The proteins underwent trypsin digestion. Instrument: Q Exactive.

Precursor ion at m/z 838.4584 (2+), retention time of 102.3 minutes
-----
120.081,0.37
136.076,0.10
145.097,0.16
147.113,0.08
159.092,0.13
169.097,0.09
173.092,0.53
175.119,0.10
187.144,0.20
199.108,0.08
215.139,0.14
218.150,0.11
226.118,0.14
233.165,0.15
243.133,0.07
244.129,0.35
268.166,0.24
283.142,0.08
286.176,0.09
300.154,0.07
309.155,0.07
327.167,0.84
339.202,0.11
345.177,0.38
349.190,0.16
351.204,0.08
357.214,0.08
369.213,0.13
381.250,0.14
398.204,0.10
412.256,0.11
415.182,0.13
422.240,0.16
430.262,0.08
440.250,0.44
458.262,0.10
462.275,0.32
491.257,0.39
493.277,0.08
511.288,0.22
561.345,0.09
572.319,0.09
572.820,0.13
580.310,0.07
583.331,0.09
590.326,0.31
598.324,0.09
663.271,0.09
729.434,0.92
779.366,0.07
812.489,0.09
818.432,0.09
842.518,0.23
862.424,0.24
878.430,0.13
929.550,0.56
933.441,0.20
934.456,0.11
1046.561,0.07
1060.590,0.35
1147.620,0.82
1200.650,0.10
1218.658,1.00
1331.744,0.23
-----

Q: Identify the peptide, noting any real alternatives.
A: TAATIASMSLPAVIMAK
Match probability: 0.99

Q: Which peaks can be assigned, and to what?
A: 145.097 = a2+, 147.113 = y1+, 169.097 = PA internal, 173.092 = b2+, 187.144 = TI-CO internal, 215.139 = TI internal, 218.150 = y2+, 226.118 = b3-H2O+, 244.129 = b3+, 268.166 = PAV internal, 286.176 = ATI internal, 327.167 = b4-H2O+, 345.177 = b4+, 349.190 = y3+, 357.214 = AATI internal, 369.213 = SLPA internal, 381.250 = LPAV internal, 440.250 = b5-H2O+, 458.262 = b5+, 462.275 = y4+, 511.288 = b6-H2O+, 561.345 = y5+, 583.331 = PAVIMA internal, 598.324 = b7-H2O+, 729.434 = y7+, 842.518 = y8+, 929.550 = y9+, 1060.590 = y10+, 1147.620 = y11+, 1200.650 = y12-H2O+, 1218.658 = y12+, 1331.744 = y13+

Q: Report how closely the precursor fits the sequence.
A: Expected m/z 838.4597; deviation -1.6 ppm.

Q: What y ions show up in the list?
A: y1, y2, y3, y4, y5, y7, y8, y9, y10, y11, y12 and y13.

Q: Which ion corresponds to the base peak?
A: The ion at m/z 1218.658 is y12+, corresponding to the last 12 residues (ASMSLPAVIMAK), charge 1+.